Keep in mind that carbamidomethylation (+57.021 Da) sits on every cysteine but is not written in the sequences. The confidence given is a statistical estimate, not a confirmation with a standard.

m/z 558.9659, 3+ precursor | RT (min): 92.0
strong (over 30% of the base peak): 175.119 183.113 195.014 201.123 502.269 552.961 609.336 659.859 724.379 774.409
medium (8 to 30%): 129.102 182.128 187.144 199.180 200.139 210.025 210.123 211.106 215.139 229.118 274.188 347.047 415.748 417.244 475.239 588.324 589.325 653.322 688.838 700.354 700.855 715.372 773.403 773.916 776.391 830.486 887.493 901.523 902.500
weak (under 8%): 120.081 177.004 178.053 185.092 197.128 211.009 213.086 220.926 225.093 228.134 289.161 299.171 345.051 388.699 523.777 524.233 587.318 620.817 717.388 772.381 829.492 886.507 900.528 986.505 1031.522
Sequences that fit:
* QVETTIARPFDLER [0.99]
Mods: none | Formula: C73H119N21O24 | Mass error: +1.3 ppm | Bonds covered: 8 of 13 | Protein: Pyoverdine synthetase D (pvdD, Q9I182) | Position in protein: 137-150 | Taxon: Pseudomonas aeruginosa | Order not fixed by the main ion series: T5-I6, A7-R8, P9-D11, L12-E13
Peaks accounted for:
- immonium F, 120.08
- y1, 175.12
- int TI-CO, 187.14
- int TI-H2O, 197.13
- a2, 200.14
- int VE-CO, 201.12
- b2-H2O, 210.12
- b2-NH3, 211.11
- int TI, 215.14
- b2, 228.13
- int VE, 229.12
- y6 2+, 388.70
- y3, 417.24
- y8 2+, 502.27
- parent-H2O 3+, 552.96
- y10 2+, 609.34
- b11-H2O 2+, 620.82
- y11 2+, 659.86
- y12-H2O 2+, 715.37
- y12 2+, 724.38
- y13 2+, 773.92
- y6, 776.39
- y8-NH3, 986.51

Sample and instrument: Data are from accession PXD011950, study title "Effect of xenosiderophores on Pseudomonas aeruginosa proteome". Sample from Pseudomonas aeruginosa PAO1. Sample details: strain: PAO1; material: cell lysate; medium: iron-starvation medium. Proteins were proteolysed with trypsin. Which instrument? Q Exactive.